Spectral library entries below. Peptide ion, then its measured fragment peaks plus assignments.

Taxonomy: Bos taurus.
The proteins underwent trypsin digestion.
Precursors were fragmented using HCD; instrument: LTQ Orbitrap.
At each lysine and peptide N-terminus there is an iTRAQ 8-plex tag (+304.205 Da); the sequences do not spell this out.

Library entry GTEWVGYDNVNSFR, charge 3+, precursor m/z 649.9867
110.071 <56>
129.102 <34> "VG-CO internal"
130.065 <181>
136.076 <528> "immonium Y"
141.103 <60>
143.100 <72>
145.099 <69>
147.107 <65>
157.097 <40> "VG internal"
158.093 <34> "y1-NH3"
159.092 <562> "immonium W"
161.110 <47>
162.094 <52>
163.098 <79>
163.111 <56>
165.117 <51>
166.102 <96>
169.097 <34>
174.131 <115>
175.119 <186> "y1"
187.087 <90>
188.110 <115>
192.109 <68>
193.096 <115>
193.113 <303>
201.183 <153>
203.183 <37>
205.190 <46>
219.193 <164>
221.094 <59>
230.077 <52> "DN internal"
257.092 <40>
258.159 <42>
259.093 <140>
261.101 <60>
288.202 <76>
305.209 <135> "whole tag"
322.185 <41> "y2"
362.230 <97> "b1"
404.279 <92>
409.221 <88> "y3"
418.296 <120>
445.269 <70> "b2-H2O"
451.316 <120>
461.302 <40>
463.279 <148> "b2"
484.325 <67>
506.233 <73> "y4-NH3"
517.366 <76>
523.262 <257> "y4"
546.274 <244>
548.287 <53>
564.325 <131> "a3"
566.338 <33>
574.294 <57>
574.404 <59>
575.393 <65>
591.322 <55>
592.320 <999> "b3"
597.341 <37>
614.371 <33>
614.793 <38>
622.322 <175> "y5"
652.414 <273>
661.339 <51>
673.453 <62>
674.461 <86>
693.386 <34>
719.339 <50> "y6-NH3"
720.408 <35>
721.382 <119>
736.373 <395> "y6"
744.492 <52>
745.497 <95>
748.409 <113>
750.406 <225> "a4"
760.395 <37> "b4-H2O"
778.399 <503> "b4"
822.515 <39>
834.382 <58> "y7-NH3"
844.565 <53>
849.465 <45>
851.401 <296> "y7"
877.464 <91> "b5"
879.464 <39>
884.453 <40>
934.487 <141> "b6"
959.593 <80>
976.625 <69>
977.604 <34>
984.521 <34>
1014.463 <138> "y8"
1040.599 <120>
1041.615 <48>
1053.473 <46> "y9-H2O"
1054.460 <100> "y9-NH3"
1071.484 <656> "y9"
1105.694 <162>
1170.559 <81> "y10"
1184.551 <48>
Confidence: 99%

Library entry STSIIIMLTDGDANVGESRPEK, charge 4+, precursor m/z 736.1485
110.071 <50>
124.688 <27>
129.102 <40>
130.086 <36>
132.632 <27>
133.064 <32>
136.076 <43>
145.100 <62>
149.094 <34>
155.913 <37>
160.086 <38>
163.097 <41>
166.101 <41>
169.133 <42>
171.101 <36>
174.131 <55>
176.155 <36>
178.222 <49>
178.236 <68>
183.150 <55>
201.182 <246>
205.192 <58>
217.137 <77>
219.193 <202>
242.856 <41>
259.093 <44>
261.099 <49>
286.140 <41> "VGE internal"
305.210 <54> "whole tag"
338.198 <63>
347.205 <90>
403.744 <320>
429.517 <50>
431.561 <47>
451.315 <159> "y1"
460.289 <151>
510.258 <65>
553.810 <65> "y7++"
562.312 <167> "b3-H2O"
580.319 <354> "b3"
660.368 <81> "y9++"
660.879 <47>
675.396 <150> "b4-H2O"
677.402 <67> "y3"
692.401 <69>
693.408 <773> "b4"
695.879 <353> "y10++"
718.382 <50>
753.394 <49> "y11++"
781.907 <379> "y12++"
805.483 <48>
806.488 <999> "b5"
814.443 <51>
839.421 <351> "y13++"
885.937 <53>
889.936 <403> "y14++"
919.570 <599> "b6"
946.489 <187> "y15++"
1050.605 <205> "b7"
1106.605 <156> "y7"
1474.680 <74>
Confidence: 99%